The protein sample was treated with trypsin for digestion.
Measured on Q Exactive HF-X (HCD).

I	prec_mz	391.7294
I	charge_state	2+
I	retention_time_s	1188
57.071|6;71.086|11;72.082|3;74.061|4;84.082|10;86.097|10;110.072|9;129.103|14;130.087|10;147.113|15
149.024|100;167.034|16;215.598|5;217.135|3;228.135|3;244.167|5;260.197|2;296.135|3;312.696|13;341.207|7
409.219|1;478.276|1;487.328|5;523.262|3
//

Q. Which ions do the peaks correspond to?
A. 74.061: a1 | 84.082: K-NH3 immonium | 86.097: L/I immonium | 110.072: H immonium | 129.103: y1-H2O | 130.087: y1-NH3 | 147.113: y1 | 244.167: y4^2 | 260.197: y2 | 296.135: b3 | 312.696: y5^2 | 341.207: y6^2 | 409.219: b4 | 478.276: internal-HLNI | 487.328: y4 | 523.262: b5

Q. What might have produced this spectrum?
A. TGHLNIK 99%

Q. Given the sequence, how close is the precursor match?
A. The calculated m/z comes out at 391.7296, for an error of -0.5 ppm.

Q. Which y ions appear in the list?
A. y1, y2, y4, y5 and y6.

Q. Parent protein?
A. Heterochromatin protein 1 (PF3D7_1220900, Q8I5K4), residues 186 to 192.